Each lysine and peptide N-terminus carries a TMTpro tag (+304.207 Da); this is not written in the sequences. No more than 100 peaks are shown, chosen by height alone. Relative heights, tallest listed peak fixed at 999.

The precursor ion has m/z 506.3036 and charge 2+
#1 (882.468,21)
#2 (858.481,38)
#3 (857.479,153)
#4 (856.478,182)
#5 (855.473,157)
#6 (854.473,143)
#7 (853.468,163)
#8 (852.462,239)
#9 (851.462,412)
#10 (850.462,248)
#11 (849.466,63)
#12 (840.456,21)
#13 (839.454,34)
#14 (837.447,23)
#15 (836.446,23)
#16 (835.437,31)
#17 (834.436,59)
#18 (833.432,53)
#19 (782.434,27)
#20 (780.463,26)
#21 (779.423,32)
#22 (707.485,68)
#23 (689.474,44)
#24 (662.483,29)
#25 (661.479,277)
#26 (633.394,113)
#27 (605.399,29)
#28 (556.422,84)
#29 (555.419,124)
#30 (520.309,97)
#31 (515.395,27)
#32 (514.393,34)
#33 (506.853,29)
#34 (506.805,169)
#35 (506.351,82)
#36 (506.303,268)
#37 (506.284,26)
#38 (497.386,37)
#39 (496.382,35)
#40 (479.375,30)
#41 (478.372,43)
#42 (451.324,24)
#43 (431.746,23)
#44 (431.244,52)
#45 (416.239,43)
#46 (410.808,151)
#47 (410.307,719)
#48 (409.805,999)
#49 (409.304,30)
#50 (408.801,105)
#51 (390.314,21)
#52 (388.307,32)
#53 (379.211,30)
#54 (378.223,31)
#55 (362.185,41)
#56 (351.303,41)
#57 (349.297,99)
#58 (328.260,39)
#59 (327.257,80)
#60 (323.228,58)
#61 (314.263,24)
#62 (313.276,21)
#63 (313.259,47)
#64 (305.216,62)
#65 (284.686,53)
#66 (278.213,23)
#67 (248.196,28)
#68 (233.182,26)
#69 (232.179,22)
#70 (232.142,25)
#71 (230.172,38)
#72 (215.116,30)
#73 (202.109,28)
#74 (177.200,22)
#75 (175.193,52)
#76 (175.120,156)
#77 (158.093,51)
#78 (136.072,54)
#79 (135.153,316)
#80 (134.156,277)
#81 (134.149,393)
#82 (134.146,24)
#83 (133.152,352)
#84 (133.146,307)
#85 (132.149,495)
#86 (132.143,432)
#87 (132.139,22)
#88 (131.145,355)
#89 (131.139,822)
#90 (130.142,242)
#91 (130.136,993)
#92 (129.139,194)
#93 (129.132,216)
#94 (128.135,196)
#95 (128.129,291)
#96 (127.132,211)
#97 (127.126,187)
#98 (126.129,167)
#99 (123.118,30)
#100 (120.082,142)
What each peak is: immonium F at 120.08 | reporter at 126.13 | reporter at 127.13 | reporter at 127.13 | reporter at 128.13 | reporter at 128.14 | reporter at 129.13 | reporter at 129.14 | reporter at 130.14 | reporter at 130.14 | reporter at 131.14 | reporter at 131.15 | reporter at 132.14 | reporter at 132.14 | reporter at 132.15 | reporter at 133.15 | reporter at 133.15 | reporter at 134.15 | reporter at 134.15 | reporter at 134.16 | reporter at 135.15 | y1-NH3 at 158.09 | y1 at 175.12 | y2-NH3 at 215.12 | y2 at 232.14 | cleaved tag at 305.22 | y3-NH3 at 362.19 | y3 at 379.21 | parent++ at 506.30 | parent++ M+1 at 506.81 | b3 at 520.31 | a4 at 605.40 | b4 at 633.39 | b5 at 780.46
ID: GGTLFGR
Reliability: 90%
Molecular formula: C39[13C]7H75N11[15N]2O12 | Share of listed intensity explained: 56% | Bond coverage: 4 of 6 | Protein: Germinal-center associated nuclear protein (Mcm3ap, Q9WUU9) | Species: Mus musculus | Neutral mass: 1010.593 Da

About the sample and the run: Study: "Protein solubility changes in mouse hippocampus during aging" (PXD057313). The origin of the sample is Mus musculus. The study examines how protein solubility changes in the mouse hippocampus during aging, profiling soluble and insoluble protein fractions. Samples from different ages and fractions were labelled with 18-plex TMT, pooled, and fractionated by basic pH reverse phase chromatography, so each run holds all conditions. Sample conditions: run type: fraction series; material: hippocampus; fraction: 6. The digestion used trypsin. For these measurements the instrument was Orbitrap Exploris 480 and fragmentation was done by HCD.